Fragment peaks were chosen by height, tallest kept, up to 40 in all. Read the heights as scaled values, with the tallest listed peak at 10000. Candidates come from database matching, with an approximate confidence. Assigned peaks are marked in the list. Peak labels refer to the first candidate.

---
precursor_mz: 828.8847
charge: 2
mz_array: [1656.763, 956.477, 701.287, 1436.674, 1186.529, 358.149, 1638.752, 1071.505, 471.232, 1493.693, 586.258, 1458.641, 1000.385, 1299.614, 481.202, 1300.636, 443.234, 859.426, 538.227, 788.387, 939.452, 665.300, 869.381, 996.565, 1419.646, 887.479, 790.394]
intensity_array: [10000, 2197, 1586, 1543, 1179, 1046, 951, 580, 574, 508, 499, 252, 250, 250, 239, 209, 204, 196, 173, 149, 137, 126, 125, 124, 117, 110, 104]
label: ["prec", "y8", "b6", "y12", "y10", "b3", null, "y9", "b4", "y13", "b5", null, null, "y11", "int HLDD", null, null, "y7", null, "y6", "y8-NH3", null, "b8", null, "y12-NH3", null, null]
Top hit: YGHLDDPANQEIER
How sure: 99%
PTMs: none; Mass error: +0.5 ppm; Matched intensity: 89%; Order taken from the database: N9-R14

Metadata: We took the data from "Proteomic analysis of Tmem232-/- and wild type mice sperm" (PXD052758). The sample comes from Mus musculus. Sample conditions: material: sperm from caudal epididymis; time: 8 weeks old; multiplexed genotypes: Tmem232 knockout and wild type. Digested with trypsin. Recorded on timsTOF Pro. Fragments with a clear isotope pattern were recalculated as singly charged ions.